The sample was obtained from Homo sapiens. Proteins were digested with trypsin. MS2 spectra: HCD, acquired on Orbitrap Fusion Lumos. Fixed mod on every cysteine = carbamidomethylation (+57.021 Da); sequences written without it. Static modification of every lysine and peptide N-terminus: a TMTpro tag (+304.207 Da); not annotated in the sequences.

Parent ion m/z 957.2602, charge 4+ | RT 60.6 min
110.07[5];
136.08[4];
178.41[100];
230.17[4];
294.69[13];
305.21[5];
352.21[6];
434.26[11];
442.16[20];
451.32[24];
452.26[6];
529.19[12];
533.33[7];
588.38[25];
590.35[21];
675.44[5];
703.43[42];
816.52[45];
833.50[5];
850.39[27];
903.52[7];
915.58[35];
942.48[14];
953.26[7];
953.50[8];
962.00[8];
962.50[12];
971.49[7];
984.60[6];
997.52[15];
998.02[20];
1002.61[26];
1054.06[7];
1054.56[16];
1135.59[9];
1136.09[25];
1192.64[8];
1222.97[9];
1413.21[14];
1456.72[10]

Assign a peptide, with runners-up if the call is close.
EVGILVSPDNDIYIAGGYRPSSSEVSIDHK
Confidence in the match: very strong, 99%

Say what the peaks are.
816.52 is b5 | 703.43 is b4 | 915.58 is b6 | 1002.61 is b7 | 588.38 is y2 | 451.32 is y1 | 590.35 is b3 | 442.16 is int. PDND | 998.02 is y16++ iso1 | 1054.56 is y17++ iso1 | 997.52 is y16++ | 294.69 is y2++ | 962.50 is y15++ iso1 | 434.26 is b1 | 1135.59 is y18++ | 962.00 is y15++ | 533.33 is b2 | 903.52 is y5 | 1054.06 is y17++ | 352.21 is y3++ | 452.26 is y5++ | 984.60 is b7-H2O | 110.07 is Imm-H | 675.44 is a4 | 305.21 is intact tag | 136.08 is Imm-Y

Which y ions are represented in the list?
y1, y2, y3, y5, y15, y16, y17 and y18.

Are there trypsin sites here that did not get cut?
It has none.

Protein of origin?
Kelch repeat and BTB domain-containing protein 8 (KBTBD8, Q8NFY9), residues 326 to 355.